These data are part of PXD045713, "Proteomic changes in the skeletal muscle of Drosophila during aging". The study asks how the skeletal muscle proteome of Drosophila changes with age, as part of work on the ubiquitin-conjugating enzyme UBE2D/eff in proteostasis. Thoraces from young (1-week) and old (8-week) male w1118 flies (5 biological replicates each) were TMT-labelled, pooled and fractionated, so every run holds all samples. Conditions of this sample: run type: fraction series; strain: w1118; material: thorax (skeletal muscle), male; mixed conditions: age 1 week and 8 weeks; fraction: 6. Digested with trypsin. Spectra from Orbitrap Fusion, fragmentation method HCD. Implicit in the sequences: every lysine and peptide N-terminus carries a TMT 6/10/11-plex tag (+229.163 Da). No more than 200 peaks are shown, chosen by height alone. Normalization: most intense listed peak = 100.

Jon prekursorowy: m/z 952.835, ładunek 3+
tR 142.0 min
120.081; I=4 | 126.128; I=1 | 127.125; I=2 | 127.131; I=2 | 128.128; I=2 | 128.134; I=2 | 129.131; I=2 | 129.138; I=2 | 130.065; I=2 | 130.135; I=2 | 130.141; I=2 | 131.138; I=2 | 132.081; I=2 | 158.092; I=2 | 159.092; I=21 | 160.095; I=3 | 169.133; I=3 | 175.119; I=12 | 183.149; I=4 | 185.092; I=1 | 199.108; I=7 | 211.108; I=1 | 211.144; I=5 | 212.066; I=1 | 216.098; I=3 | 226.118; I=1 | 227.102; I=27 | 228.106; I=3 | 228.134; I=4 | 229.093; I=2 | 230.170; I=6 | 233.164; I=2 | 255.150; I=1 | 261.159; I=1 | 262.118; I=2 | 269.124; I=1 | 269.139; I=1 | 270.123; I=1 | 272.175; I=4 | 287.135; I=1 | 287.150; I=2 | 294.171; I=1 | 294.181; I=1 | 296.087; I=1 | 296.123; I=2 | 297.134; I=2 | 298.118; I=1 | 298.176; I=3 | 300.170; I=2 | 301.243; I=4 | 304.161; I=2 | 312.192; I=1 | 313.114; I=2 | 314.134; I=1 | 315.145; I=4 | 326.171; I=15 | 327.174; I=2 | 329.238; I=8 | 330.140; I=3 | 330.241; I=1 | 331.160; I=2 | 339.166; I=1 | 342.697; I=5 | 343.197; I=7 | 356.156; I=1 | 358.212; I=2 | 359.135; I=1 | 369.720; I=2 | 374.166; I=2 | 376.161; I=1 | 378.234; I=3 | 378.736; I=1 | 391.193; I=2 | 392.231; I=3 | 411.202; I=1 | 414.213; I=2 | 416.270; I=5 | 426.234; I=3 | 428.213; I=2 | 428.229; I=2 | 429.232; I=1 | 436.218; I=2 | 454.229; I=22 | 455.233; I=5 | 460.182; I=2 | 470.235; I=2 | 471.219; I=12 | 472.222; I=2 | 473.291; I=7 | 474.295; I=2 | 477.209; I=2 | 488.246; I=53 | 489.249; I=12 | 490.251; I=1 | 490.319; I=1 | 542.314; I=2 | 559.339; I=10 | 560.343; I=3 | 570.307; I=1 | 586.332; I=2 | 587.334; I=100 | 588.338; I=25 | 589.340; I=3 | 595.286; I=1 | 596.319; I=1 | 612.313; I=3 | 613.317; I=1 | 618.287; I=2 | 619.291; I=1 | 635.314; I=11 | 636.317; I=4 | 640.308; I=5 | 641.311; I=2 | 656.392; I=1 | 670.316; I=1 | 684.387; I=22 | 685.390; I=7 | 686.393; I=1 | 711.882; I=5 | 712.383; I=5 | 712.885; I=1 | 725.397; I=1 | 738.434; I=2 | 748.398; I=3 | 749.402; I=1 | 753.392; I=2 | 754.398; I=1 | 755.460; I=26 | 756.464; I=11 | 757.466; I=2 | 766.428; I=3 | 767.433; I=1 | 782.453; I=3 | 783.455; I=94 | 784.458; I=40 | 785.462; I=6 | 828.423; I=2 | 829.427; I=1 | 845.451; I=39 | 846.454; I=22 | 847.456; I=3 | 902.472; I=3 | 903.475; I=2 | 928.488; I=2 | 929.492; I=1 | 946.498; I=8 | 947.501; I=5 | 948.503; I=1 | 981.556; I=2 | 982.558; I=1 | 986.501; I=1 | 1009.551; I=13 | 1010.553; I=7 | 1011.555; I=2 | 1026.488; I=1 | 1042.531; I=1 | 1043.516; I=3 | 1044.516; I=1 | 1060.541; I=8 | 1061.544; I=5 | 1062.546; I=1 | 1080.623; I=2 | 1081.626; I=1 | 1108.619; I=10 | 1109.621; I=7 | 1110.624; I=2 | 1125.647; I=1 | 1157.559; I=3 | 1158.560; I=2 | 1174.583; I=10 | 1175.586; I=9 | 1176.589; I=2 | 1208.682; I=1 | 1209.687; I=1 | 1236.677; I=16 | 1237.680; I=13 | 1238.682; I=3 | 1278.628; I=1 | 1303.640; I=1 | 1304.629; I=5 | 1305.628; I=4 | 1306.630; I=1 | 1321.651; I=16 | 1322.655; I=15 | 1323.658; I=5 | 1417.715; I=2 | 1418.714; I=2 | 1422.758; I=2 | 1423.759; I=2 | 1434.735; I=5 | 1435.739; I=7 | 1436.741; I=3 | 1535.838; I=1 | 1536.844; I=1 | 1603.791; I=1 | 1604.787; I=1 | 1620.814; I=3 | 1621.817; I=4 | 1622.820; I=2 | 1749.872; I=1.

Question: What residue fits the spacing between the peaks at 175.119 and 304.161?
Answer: The spacing comes out at 129.042. That corresponds to glutamate (E), residue mass 129.043.

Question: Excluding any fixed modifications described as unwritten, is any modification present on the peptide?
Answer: No, none to report.

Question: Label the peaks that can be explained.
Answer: 175.119 = y1+ | 304.161 = y2+ | 391.193 = y3+ | 488.246 = y4+ | 635.314 = y5+ | 748.398 = y6+ | 845.451 = y7+ | 946.498 = y8+ | 1060.541 = y9+ | 1174.583 = y10+ | 1321.651 = y11+ | 1434.735 = y12+ | 1620.814 = y13+ | 329.238 = b1+ | 416.270 = b2+ | 473.291 = b3+ | 587.334 = b4+ | 684.387 = b5+ | 783.455 = b6+ | 1009.551 = b8+ | 1108.619 = b9+ | 1236.677 = b10+ | 1422.758 = b11+ | 1535.838 = b12+ | 158.092 = y1-NH3+ | 287.135 = y2-NH3+ | 374.166 = y3-NH3+ | 470.235 = y4-H2O+ | 471.219 = y4-NH3+ | 618.287 = y5-NH3+ | 828.423 = y7-NH3+ | 928.488 = y8-H2O+ | 1042.531 = y9-H2O+ | 1043.516 = y9-NH3+ | 1157.559 = y10-NH3+ | 1303.640 = y11-H2O+ | 1304.629 = y11-NH3+ | 1417.715 = y12-NH3+ | 1603.791 = y13-NH3+ | 570.307 = b4-NH3+ | 766.428 = b6-NH3+ | 301.243 = a1+ | 559.339 = a4+ | 656.392 = a5+ | 755.460 = a6+ | 981.556 = a8+ | 1080.623 = a9+ | 1208.682 = a10+ | 183.149 = PL-CO internal | 185.092 = PS internal | 199.108 = TP internal | 211.144 = PL internal | 216.098 = NT internal | 227.102 = PE internal | 228.134 = VQ internal | 229.093 = NN internal | 233.164 = LF-CO internal | 261.159 = LF internal | 262.118 = FN internal | 269.124 = GNP internal | 272.175 = WL-CO internal | 287.150 = QW-CO internal | 294.181 = PVP internal | 296.123 = PSE-H2O internal | 300.170 = WL internal | 312.192 = TPL internal | 314.134 = PSE internal | 315.145 = QW internal | 326.171 = VPE internal | 330.140 = NNT internal | 356.156 = SGNP internal | 358.212 = PLF internal | 376.161 = FNN internal | 414.213 = VQW internal | 426.234 = NTPL internal | 428.229 = QWL internal | 454.229 = PEVQ internal | 477.209 = FNNT internal | 489.249 = LFNN internal | 640.308 = PEVQW internal | 753.392 = PEVQWL internal | 120.081 = imm F | 159.092 = imm W | 230.170 = whole tag | 126.128 = reporter | 127.125 = reporter | 127.131 = reporter | 128.128 = reporter | 128.134 = reporter | 129.131 = reporter | 129.138 = reporter | 130.135 = reporter | 130.141 = reporter | 131.138 = reporter | 160.095 = imm W M+1 | 228.106 = PE internal M+1 | 327.174 = VPE internal M+1 | 330.241 = b1+ M+1 | 429.232 = QWL internal M+1 | 455.233 = PEVQ internal M+1 | 472.222 = y4-NH3+ M+1 | 474.295 = b3+ M+1 | 490.251 = LFNN internal M+1 | 560.343 = a4+ M+1 | 588.338 = b4+ M+1 | 589.340 = b4+ M+2 | 619.291 = y5-NH3+ M+1 | 636.317 = y5+ M+1 | 641.311 = PEVQW internal M+1 | 685.390 = b5+ M+1 | 686.393 = b5+ M+2 | 749.402 = y6+ M+1 | 754.398 = PEVQWL internal M+1 | 756.464 = a6+ M+1 | 757.466 = a6+ M+2 | 767.433 = b6-NH3+ M+1 | 784.458 = b6+ M+1 | 785.462 = b6+ M+2 | 829.427 = y7-NH3+ M+1 | 846.454 = y7+ M+1 | 847.456 = y7+ M+2 | 929.492 = y8-H2O+ M+1 | 947.501 = y8+ M+1 | 948.503 = y8+ M+2 | 982.558 = a8+ M+1 | 1010.553 = b8+ M+1 | 1011.555 = b8+ M+2 | 1044.516 = y9-NH3+ M+1 | 1061.544 = y9+ M+1 | 1062.546 = y9+ M+2 | 1081.626 = a9+ M+1 | 1109.621 = b9+ M+1 | 1110.624 = b9+ M+2 | 1158.560 = y10-NH3+ M+1 | 1175.586 = y10+ M+1 | 1176.589 = y10+ M+2 | 1209.687 = a10+ M+1 | 1237.680 = b10+ M+1 | 1238.682 = b10+ M+2 | 1305.628 = y11-NH3+ M+1 | 1306.630 = y11-NH3+ M+2 | 1322.655 = y11+ M+1 | 1323.658 = y11+ M+2 | 1418.714 = y12-NH3+ M+1 | 1423.759 = b11+ M+1 | 1435.739 = y12+ M+1 | 1436.741 = y12+ M+2 | 1536.844 = b12+ M+1 | 1604.787 = y13-NH3+ M+1 | 1621.817 = y13+ M+1 | 1622.820 = y13+ M+2

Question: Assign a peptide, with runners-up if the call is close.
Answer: VSGNPVPEVQWLFNNTPLFPSER
Confidence: very strong

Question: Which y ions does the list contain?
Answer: y1, y2, y3, y4, y5, y6, y7, y8, y9, y10, y11, y12 and y13.

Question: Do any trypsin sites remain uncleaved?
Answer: No.

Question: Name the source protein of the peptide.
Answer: Titin (sls, Q9I7U4), residues 16846 to 16868.